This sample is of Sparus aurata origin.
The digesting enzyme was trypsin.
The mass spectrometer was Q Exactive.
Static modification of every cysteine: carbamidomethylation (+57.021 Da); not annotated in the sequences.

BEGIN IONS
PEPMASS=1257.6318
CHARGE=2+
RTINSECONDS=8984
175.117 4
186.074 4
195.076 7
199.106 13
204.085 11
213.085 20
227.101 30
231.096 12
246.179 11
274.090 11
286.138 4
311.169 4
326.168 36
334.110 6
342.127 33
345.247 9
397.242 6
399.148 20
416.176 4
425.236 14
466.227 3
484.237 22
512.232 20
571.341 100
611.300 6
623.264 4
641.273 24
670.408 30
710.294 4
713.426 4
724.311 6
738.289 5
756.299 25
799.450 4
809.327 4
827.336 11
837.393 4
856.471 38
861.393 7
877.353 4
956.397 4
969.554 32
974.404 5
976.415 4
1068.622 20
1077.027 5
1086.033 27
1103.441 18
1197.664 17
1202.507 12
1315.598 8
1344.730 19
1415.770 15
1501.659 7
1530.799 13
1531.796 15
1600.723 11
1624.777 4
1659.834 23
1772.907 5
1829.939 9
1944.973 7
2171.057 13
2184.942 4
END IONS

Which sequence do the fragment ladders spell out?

The 2+ precursor ion, m/z 1257.6318, has neutral mass 2513.249 Da.

y ions in order from the C-terminus, measured from water plus a proton (19.018):
y2 246.179: +227.161 = a gap that may be K + V (this step gives no order)
y3 345.247: +99.068 = V
y5 571.341: +226.094 = a gap that may be E + P (this step gives no order)
y6 670.408: +99.067 = V
y7 799.450: +129.042 = E
y8 856.471: +57.021 = G
y9 969.554: +113.083 = L/I
y10 1068.622: +99.068 = V
y11 1197.664: +129.042 = E
y12 1344.730: +147.066 = F
y13 1415.770: +71.040 = A
y14 1530.799: +115.029 = D
y15 1659.834: +129.035 = E
y16 1772.907: +113.073 = L/I
y17 1829.939: +57.032 = G
y18 1944.973: +115.034 = D
y20 2171.057: +226.084 = a gap that may be E + P (this step gives no order)
Step from the last y ion to MH+: 343.20 = a gap (residues unknown)

These steps get as far as <343.20><226.084>DGLEDAFEVLGEV<226.094>V<227.161>, leaving the gaps open. I and L are not distinguished.

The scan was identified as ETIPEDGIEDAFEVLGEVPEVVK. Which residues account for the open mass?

The gap of 343.20 is ETI, calculated 343.174.
The gap of 226.084 is PE, calculated 226.095.
The gap of 226.094 is PE, calculated 226.095.
The gap of 227.161 is VK, calculated 227.163.
Its calculated mass is 2513.242 Da, and the precursor gives 2513.249.

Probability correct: 0.99
Interpreted peaks:
ion	m/z
int PE-CO	199.11
b2-H2O	213.09
int PE	227.10
b2	231.10
y2	246.18
int DGI	286.14
b3-H2O	326.17
int PED	342.13
y3	345.25
int PEDG	399.15
int VPEV	425.24
int PEDGI	512.23
y5	571.34
int PEDGIE	641.27
y6	670.41
b7-H2O	724.31
y7	799.45
b8-H2O	837.39
y8	856.47
y9	969.55
y10	1068.62
y20-H2O++	1077.03
y20++	1086.03
y11	1197.66
y12	1344.73
y13	1415.77
y14	1530.80
y14 iso1	1531.80
y15	1659.83
y16	1772.91
y17	1829.94
y18	1944.97
y20	2171.06